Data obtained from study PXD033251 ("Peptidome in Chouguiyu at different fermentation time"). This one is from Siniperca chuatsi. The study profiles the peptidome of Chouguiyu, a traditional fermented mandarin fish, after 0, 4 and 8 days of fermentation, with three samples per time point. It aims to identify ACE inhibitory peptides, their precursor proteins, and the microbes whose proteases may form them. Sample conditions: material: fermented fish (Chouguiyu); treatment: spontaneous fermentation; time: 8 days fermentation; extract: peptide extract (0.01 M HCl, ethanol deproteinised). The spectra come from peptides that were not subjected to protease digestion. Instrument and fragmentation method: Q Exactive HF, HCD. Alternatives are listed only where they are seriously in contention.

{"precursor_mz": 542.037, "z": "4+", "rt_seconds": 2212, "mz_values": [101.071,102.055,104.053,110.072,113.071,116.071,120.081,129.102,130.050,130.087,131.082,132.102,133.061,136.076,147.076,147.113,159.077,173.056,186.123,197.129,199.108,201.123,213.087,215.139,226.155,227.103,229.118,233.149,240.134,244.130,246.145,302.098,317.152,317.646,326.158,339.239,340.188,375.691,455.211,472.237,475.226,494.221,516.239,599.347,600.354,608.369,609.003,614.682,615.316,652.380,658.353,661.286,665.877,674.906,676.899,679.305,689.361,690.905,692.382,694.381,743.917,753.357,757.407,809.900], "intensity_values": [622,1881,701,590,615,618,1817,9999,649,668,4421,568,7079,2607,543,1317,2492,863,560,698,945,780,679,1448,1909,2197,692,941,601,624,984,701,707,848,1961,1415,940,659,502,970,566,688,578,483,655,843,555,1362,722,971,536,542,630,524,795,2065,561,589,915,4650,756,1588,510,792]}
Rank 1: GQKDSYVGDEAQSKRGILTL, 90%
Modified residues: none; Calculated monoisotopic mass: 2164.1124 Da; Explained intensity: 21%; Bond coverage: 6 of 19; Residues whose order the peaks leave open: G1-S5, D9-L18
Identified fragments:
| m/z | ion |
|---|---|
| 694.38 | y(13)(2+) |
| 136.08 | imm(Y) |
| 679.31 | b(6) |
| 102.06 | imm(E) |
| 215.14 | y(2)-H2O |
| 233.15 | y(2) |
| 743.92 | y(14)(2+) |
| 665.88 | y(12)(2+) |
| 101.07 | imm(Q) |
| 516.24 | b(5) |
| 132.10 | y(1) |
| 599.35 | y(11)-H2O(2+) |